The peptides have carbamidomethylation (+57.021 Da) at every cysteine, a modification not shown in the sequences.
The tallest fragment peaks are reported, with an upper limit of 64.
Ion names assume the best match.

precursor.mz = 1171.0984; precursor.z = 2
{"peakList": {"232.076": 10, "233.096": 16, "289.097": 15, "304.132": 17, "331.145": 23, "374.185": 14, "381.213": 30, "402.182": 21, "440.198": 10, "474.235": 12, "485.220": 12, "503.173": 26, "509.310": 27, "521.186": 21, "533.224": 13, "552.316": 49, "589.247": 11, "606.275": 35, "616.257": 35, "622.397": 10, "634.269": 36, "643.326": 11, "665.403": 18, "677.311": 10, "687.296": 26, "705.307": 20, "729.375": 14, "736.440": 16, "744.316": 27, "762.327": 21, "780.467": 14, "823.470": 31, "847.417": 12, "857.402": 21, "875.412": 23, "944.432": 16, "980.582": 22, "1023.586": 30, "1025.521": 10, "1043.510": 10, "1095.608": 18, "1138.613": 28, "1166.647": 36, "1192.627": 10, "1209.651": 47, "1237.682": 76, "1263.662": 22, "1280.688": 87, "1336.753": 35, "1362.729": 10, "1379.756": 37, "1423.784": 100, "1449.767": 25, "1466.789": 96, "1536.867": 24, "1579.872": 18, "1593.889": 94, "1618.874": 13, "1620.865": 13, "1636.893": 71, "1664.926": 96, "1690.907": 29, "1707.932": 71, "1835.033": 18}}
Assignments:
y14 1466.789
y12 1280.688
y16 1636.893
y17 1707.932
y4 552.316
y11 1209.651
y13 1379.756
b6 634.269
a6 606.275
b6-18 616.257
y7 823.470
y3 381.213
y9 1023.586
y17-17 1690.907
y10 1138.613
b8-18 744.316
b7-18 687.296
b5-18 503.173
y14-17 1449.767
b9 875.412
CGI internal 331.145
y12-17 1263.662
b5 521.186
b9-18 857.402
b8 762.327
ACGI internal 402.182
b7 705.307
y5 665.403
y15 1579.872
b3 304.132
b10-18 944.432
y6 736.440
b2 233.096
ACG internal 289.097
y16-18 1618.874
a9 847.417
y13-17 1362.729
y11-17 1192.627
b11-18 1043.510
a7 677.311
AC internal 232.076
Top hit: TMACGIAGLSVAADSLSAIK[+43.0058]YAK [90%]
Modifications: carbamylation on K20 | Theoretical neutral mass: 2340.1818 Da | Matched intensity: 63% | Bonds covered: 17 of 22 | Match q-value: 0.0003 | Order not fixed by the main ion series: T1-M2, C4-G5, S15-L16, Y21-K23

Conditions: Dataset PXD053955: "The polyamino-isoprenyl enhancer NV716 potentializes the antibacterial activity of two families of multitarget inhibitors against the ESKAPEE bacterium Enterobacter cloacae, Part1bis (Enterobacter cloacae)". Biological source: Enterobacter cloacae. Conditions of this sample: strain: ATCC 23355; material: cell lysate; extract: streptavidin enrichment of click-labelled proteins. The digesting enzyme was trypsin. MS instrument: Q Exactive Plus. Multiply charged fragments may be listed at their singly charged m/z, since the data were charge-deconvoluted.